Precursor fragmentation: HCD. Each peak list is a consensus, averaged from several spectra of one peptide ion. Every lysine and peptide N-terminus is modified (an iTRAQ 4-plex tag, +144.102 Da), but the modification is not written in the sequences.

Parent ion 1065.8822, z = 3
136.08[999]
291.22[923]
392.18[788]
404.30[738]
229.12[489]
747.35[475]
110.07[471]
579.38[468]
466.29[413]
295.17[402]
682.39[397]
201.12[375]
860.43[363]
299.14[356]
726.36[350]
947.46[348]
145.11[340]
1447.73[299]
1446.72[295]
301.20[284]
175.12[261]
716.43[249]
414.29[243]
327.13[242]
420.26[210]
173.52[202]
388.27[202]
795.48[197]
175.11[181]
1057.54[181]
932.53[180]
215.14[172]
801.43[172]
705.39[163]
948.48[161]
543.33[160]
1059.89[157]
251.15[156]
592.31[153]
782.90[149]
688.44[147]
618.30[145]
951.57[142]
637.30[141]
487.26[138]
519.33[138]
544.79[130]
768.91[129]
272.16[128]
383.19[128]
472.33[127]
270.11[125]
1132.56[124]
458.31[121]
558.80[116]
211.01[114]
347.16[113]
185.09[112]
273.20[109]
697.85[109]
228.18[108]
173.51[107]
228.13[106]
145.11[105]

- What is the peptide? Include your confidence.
  HLAIHPDGMMFGIAAQDSNIHIYDIK
Probability: 99%

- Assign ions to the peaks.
  m/z 291.22: y1
m/z 404.30: y2
m/z 519.33: y3
m/z 682.39: y4
m/z 795.48: y5
m/z 932.53: y6
m/z 466.29: b3
m/z 579.38: b4
m/z 716.43: b5
m/z 558.80: b9(2+)
m/z 697.85: b11(2+)
m/z 726.36: b12(2+)
m/z 782.90: b13(2+)
m/z 1132.56: b20(2+)
m/z 273.20: y1-H2O
m/z 688.44: a5
m/z 1059.89: precursor-H2O(3+)
m/z 270.11: internal-PDG
m/z 392.18: internal-IYD
m/z 110.07: imm H
m/z 136.08: imm Y
m/z 145.11: whole tag

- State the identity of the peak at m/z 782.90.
  What appears at m/z 782.90 is b13(2+), namely the first 13 residues (HLAIHPDGMMFGI), charge 2+.

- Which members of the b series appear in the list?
  b3, b4, b5, b9, b11, b12, b13 and b20.

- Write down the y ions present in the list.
  y1, y2, y3, y4, y5 and y6.